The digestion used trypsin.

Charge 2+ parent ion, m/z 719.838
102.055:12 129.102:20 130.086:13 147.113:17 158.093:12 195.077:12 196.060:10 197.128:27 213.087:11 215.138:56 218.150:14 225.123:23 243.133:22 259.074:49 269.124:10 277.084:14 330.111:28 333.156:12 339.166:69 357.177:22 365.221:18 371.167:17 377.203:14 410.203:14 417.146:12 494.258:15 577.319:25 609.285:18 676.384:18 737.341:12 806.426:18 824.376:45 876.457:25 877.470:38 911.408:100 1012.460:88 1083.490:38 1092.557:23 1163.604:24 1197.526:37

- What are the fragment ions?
  b2-H2O at 259.074 | b3-H2O at 330.111 | y5 at 577.319 | y1-H2O at 129.102 | y6 at 676.384 | y1 at 147.113 | y9-NH3²⁺ at 494.258 | b2 at 277.084 | y3 at 377.203 | y1-NH3 at 130.086 | a1 at 102.055 | b4-H2O at 417.146 | b2-CH4SO at 213.087

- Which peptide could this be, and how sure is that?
  EM[Oxidation]ASQAEVSLTEK, secure, 99%

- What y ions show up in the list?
  y1, y3, y5 and y6.

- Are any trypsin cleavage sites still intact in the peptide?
  It has none.